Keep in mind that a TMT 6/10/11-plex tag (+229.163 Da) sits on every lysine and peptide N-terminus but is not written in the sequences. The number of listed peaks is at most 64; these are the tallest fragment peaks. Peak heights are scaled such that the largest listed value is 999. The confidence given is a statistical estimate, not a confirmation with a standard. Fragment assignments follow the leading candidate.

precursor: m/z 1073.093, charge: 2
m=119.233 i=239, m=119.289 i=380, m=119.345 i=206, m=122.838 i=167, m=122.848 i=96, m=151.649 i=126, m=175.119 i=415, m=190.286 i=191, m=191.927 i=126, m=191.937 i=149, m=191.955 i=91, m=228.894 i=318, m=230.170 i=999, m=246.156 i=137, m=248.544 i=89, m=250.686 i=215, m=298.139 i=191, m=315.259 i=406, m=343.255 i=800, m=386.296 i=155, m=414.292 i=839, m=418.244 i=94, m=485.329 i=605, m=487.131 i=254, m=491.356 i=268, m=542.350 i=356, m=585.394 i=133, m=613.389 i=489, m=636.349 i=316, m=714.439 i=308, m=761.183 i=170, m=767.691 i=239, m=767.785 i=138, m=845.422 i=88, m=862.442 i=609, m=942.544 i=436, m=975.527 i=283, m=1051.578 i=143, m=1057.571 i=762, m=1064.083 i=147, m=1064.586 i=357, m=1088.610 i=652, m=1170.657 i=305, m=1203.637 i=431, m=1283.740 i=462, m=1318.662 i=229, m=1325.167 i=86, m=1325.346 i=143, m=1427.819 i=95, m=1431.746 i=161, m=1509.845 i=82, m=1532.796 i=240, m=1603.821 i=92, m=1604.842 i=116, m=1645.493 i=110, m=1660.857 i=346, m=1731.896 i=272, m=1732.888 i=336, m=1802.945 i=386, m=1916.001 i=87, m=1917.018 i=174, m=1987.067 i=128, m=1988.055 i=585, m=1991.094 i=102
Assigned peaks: 175.119 (y1 +R), 246.156 (y2 +A), 418.244 (y4 +AT), 636.349 (y6 +AF), 862.442 (y8 +PE), 975.527 (y9 +L), 1088.610 (y10 +I), 1203.637 (y11 +D), 1318.662 (y12 +D), 1431.746 (y13 +L), 1532.796 (y14 +T), 1603.821 (y15 +A), 1660.857 (y16 +G), 1731.896 (y17 +A), 1802.945 (y18 +A), 343.255 (b1 +L), 414.292 (b2 +A), 485.329 (b3 +A), 542.350 (b4 +G), 613.389 (b5 +A), 714.439 (b6 +T), 942.544 (b8 +LD), 1057.571 (b9 +D), 1170.657 (b10 +I), 1283.740 (b11 +L), 1509.845 (b13 +PE), 845.422 (y8-NH3), 315.259 (a1), 386.296 (a2), 585.394 (a5), 1064.083 (prec-H2O++), 1064.586 (prec-NH3++), 298.139 (int(PEA)), 230.170 (tag ion), 1732.888 (y17 13C)
Likeliest peptide: LAAGATLDDILPEAFATAR [99%]
Modifications: only the fixed ones
Molecular formula: C93[13C]4H158N23[15N]O30
Calculated monoisotopic mass: 2144.1680 Da
Explained intensity: 71%
Bond coverage: 15 of 18
Organism: Lacticaseibacillus rhamnosus
Order not fixed by the main ion series: P12-E13, A14-F15, A16-T17

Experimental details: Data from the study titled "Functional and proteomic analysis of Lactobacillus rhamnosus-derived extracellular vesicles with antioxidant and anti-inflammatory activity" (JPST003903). The sample analysed here came from Lacticaseibacillus rhamnosus. Sample conditions: strain: BS-Pro-8 (KCTC 15876BP); material: bacterial vesicles (extracellular vesicles and cell-derived vesicles, pooled); method: TMT 6-plex, nano-LC C18, Orbitrap Exploris 480; tmt channels: extracellular vesicles and cell-derived vesicles. The enzyme used for digestion was trypsin. Ions fragmented via HCD.